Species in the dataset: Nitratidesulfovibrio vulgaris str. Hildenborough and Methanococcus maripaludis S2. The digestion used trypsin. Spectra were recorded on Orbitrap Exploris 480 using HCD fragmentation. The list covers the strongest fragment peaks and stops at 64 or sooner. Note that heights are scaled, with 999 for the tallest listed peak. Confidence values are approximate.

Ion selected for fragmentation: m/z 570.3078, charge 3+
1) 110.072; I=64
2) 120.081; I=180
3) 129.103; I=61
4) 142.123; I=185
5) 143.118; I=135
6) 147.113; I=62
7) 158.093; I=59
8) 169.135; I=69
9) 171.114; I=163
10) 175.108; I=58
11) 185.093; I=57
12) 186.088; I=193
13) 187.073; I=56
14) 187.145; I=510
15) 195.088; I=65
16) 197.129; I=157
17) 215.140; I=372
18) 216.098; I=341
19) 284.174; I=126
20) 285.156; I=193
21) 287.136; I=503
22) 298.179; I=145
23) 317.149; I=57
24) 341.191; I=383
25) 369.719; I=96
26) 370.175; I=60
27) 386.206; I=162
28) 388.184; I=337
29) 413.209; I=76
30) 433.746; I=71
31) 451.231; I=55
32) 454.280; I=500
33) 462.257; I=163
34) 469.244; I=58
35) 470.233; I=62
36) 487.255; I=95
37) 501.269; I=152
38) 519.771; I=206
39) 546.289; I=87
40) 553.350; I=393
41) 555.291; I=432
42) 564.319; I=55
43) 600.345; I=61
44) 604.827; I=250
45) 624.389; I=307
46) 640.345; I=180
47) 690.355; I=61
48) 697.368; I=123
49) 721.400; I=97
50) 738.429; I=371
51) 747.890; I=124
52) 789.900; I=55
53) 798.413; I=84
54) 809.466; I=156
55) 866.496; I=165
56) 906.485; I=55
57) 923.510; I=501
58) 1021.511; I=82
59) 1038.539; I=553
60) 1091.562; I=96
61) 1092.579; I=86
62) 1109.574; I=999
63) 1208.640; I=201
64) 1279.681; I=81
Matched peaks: immonium H = 110.072, y1-H2O = 129.103, internal-AV-CO = 143.118, y1 = 147.113, internal-NA-CO = 158.093, internal-AV = 171.114, internal-NA = 186.088, internal-AD = 187.073, a2 = 187.145, internal-GH = 195.088, b2-H2O = 197.129, b2 = 215.140, internal-TN = 216.098, y2 = 284.174, internal-NAV = 285.156, internal-TNA = 287.136, b3-H2O = 298.179, internal-TTN = 317.149, y3 = 341.191, y7++ = 369.719, internal-TNAV = 386.206, internal-TTNA = 388.184, b4-NH3 = 413.209, y9++ = 433.746, y4 = 454.280, y10++ = 462.257, b5 = 501.269, y11++ = 519.771, y12-H2O++ = 546.289, y5 = 553.350, y12++ = 555.291, b6 = 600.345, y13++ = 604.827, y6 = 624.389, y14++ = 640.345, y15++ = 697.368, y7-NH3 = 721.400, y7 = 738.429, y16++ = 747.890, y17-NH3++ = 789.900, y17++ = 798.413, y8 = 809.466, y9 = 866.496, y10-NH3 = 906.485, y10 = 923.510, y11-NH3 = 1021.511, y11 = 1038.539, y12-H2O = 1091.562, y12 = 1109.574, y13 = 1208.640, y14 = 1279.681
Ranking:
* ITTNAVADGGANAVLGHK | secure, 99%
Molecular formula: C72H121N23O25; Monoisotopic mass: 1707.8904 Da; Error: +6.5 ppm; Share of listed intensity explained: 91%; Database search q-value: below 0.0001; Protein match: 2-amino-3,7-dideoxy-D-threo-hept-6-ulosonate synthase (aroA', Q6LZE3); Location: 49-66; Order not shown by the fragments: none